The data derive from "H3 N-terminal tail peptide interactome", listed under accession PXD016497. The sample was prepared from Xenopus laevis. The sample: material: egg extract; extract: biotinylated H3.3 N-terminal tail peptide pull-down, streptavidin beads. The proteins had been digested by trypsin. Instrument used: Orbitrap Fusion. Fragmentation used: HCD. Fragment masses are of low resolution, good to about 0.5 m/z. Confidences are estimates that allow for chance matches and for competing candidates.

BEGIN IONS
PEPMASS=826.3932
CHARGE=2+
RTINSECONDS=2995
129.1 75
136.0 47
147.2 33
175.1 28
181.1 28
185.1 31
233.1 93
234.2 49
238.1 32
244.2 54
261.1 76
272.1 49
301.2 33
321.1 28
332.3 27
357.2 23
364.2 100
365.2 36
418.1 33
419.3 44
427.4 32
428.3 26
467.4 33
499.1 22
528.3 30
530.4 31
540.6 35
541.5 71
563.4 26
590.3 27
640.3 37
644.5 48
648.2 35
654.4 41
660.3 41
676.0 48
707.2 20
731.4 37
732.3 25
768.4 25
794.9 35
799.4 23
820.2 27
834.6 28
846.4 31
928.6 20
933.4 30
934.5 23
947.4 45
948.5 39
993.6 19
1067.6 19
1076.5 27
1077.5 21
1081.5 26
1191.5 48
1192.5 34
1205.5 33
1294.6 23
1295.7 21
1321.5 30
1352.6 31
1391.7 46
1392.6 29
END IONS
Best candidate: LFAEDETDALQNASK
How sure: 99%
Molecular formula: C70H110N18O28; Intensity explained: 31%; Precursor neutral mass: 1650.772 Da
Marked peaks: 129.1: y1-H2O, 147.2: y1, 233.1: a2, 261.1: b2, 332.3: b3, 357.2: y7-H2O++, 419.3: y4, 660.3: y6, 731.4: y7, 846.4: y8, 947.4: y9, 1076.5: y10, 1077.5: y10 isotope, 1191.5: y11, 1192.5: y11 isotope, 1391.7: y13, 1392.6: y13 isotope